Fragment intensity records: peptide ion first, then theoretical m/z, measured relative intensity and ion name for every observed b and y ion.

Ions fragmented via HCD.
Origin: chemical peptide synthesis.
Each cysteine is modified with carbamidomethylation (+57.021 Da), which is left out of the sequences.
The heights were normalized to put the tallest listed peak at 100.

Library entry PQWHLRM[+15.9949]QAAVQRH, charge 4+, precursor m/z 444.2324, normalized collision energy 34
156.077 / 98 "y1", 220.622 / 4 "y3++"
226.119 / 53 "b2", 270.156 / 13 "y4++"
275.132 / 7 "b4++", 305.675 / 6 "y5++"
312.178 / 17 "y2", 331.674 / 2 "b5++"
365.184 / 37 "b8+++", 388.863 / 13 "b9+++"
409.224 / 8 "y10+++", 409.725 / 9 "b6++"
412.198 / 8 "b3", 440.236 / 100 "y3"
454.911 / 12 "y11+++", 483.242 / 15 "b7++"
516.937 / 3 "y12+++", 539.305 / 66 "y4"
547.272 / 43 "b8++", 549.257 / 9 "b4"
556.791 / 7 "y9++", 582.790 / 22 "b9++"
610.342 / 41 "y5", 613.333 / 21 "y10++"
618.309 / 10 "b10++", 662.341 / 3 "b5"
681.379 / 9 "y6", 681.862 / 11 "y11++"
809.438 / 3 "y7"

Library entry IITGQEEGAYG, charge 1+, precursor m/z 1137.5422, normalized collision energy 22
496.204 / 2 "y5", 513.303 / 8 "b5"
625.246 / 6 "y6", 642.346 / 23 "b6"
753.305 / 2 "y7", 771.388 / 31 "b7"
810.326 / 8 "y8", 828.410 / 19 "b8"
899.447 / 100 "b9", 911.374 / 25 "y9"
1062.510 / 83 "b10"

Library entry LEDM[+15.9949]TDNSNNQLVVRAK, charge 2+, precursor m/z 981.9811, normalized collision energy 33
243.134 / 15 "b2", 358.161 / 50 "b3"
374.251 / 80 "y3", 473.319 / 100 "y4"
505.196 / 10 "b4", 572.388 / 70 "y5"
685.472 / 60 "y6", 721.271 / 15 "b6"
729.887 / 30 "y13++", 803.404 / 35 "y14++"
813.531 / 20 "y7", 860.918 / 50 "y15++"
927.573 / 35 "y8", 1041.616 / 40 "y9"
1128.648 / 50 "y10", 1242.691 / 40 "y11"
1357.718 / 15 "y12"

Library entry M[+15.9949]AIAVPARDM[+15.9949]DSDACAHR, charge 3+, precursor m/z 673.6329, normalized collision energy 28
175.119 / 5 "y1", 219.080 / 22 "b2"
332.164 / 36 "b3", 403.201 / 10 "b4"
502.269 / 2 "b5", 543.246 / 1 "y4"
614.283 / 8 "y5", 710.788 / 2 "y12++"
729.310 / 3 "y6", 759.315 / 81 "y13++"
808.849 / 33 "y14++", 816.342 / 7 "y7"
844.367 / 100 "y15++", 900.909 / 47 "y16++"
936.428 / 11 "y17++"

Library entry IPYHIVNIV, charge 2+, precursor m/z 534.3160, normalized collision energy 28
118.086 / 18 "y1", 211.144 / 3 "b2"
231.170 / 11 "y2", 345.213 / 1 "y3"
362.213 / 3 "b6++", 419.235 / 46 "b7++"
475.777 / 4 "b8++", 477.774 / 2 "y8++"
511.266 / 12 "b4", 624.350 / 10 "b5"
723.419 / 15 "b6", 837.462 / 100 "b7"
950.546 / 20 "b8", 954.541 / 7 "y8"

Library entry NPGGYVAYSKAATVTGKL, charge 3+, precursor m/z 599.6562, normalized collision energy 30
132.102 / 31 "y1", 212.103 / 56 "b2"
260.197 / 27 "y2", 269.124 / 8 "b3"
317.218 / 31 "y3", 326.146 / 6 "b4"
418.266 / 46 "y4", 444.779 / 15 "y9++"
488.295 / 27 "y10++", 569.827 / 44 "y11++"
605.346 / 100 "y12++", 618.382 / 29 "y6"
654.880 / 92 "y13++", 659.315 / 6 "b7"
689.419 / 29 "y7", 736.411 / 17 "y14++"
760.456 / 48 "y8", 764.922 / 29 "y15++"
793.433 / 75 "y16++", 841.959 / 10 "y17++"
888.551 / 12 "y9", 975.583 / 17 "y10"
1138.647 / 12 "y11", 1209.684 / 10 "y12"

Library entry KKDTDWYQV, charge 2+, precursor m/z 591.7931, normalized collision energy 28
118.086 / 11 "y1", 246.145 / 43 "y2"
257.197 / 8 "b2", 372.224 / 6 "b3"
387.693 / 5 "b6++", 409.208 / 10 "y3"
469.224 / 29 "b7++", 473.272 / 5 "b4"
533.254 / 100 "b8++", 588.299 / 25 "b5"
595.287 / 4 "y4", 774.378 / 41 "b6"
937.441 / 77 "b7", 1054.484 / 4 "y8"
1065.500 / 14 "b8"

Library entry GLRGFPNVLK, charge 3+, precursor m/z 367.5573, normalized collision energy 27
147.113 / 22 "y1", 260.197 / 31 "y2"
266.156 / 11 "b5++", 285.684 / 48 "y5++"
314.682 / 19 "b6++", 327.214 / 7 "b3"
359.218 / 2 "y6++", 359.265 / 17 "y3"
371.703 / 3 "b7++", 384.235 / 10 "b4"
465.780 / 5 "y8++", 473.308 / 34 "y4"
531.304 / 100 "b5", 570.361 / 49 "y5"
742.399 / 17 "b7", 841.468 / 2 "b8"

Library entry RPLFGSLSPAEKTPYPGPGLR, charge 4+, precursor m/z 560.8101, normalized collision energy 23
221.642 / 3 "y4++", 298.679 / 26 "y6++"
329.687 / 3 "b6++", 380.211 / 2 "y7++"
386.229 / 6 "b7++", 428.737 / 1 "y8++"
429.745 / 33 "b8++", 442.277 / 7 "y4"
461.586 / 59 "y13+++", 462.258 / 20 "b13+++"
478.272 / 1 "b9++", 490.596 / 12 "y14+++"
494.609 / 2 "b14+++", 499.299 / 6 "y5"
528.291 / 2 "y15+++", 543.309 / 3 "y10++"
557.302 / 1 "y16+++", 571.335 / 2 "b5"
596.352 / 30 "y6", 607.830 / 4 "y11++"
625.332 / 2 "y18+++", 642.359 / 3 "b12++"
643.349 / 8 "y12++", 658.367 / 17 "b6"
691.875 / 100 "y13++", 692.883 / 36 "b13++"
735.391 / 22 "y14++", 759.415 / 2 "y7"
771.451 / 25 "b7", 791.933 / 2 "y15++"
822.941 / 13 "b15++", 856.468 / 7 "y8"
858.483 / 27 "b8", 899.978 / 1 "b17++"
957.515 / 3 "y9"

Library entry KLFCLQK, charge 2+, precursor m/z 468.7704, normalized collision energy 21
147.113 / 37 "y1", 242.186 / 20 "b2"
275.171 / 9 "y2", 331.688 / 2 "b5++"
388.255 / 6 "y3", 389.255 / 8 "b3"
404.723 / 5 "y6++", 548.286 / 14 "y4"
549.285 / 9 "b4", 662.369 / 14 "b5"
695.354 / 95 "y5", 790.428 / 25 "b6"
808.439 / 100 "y6"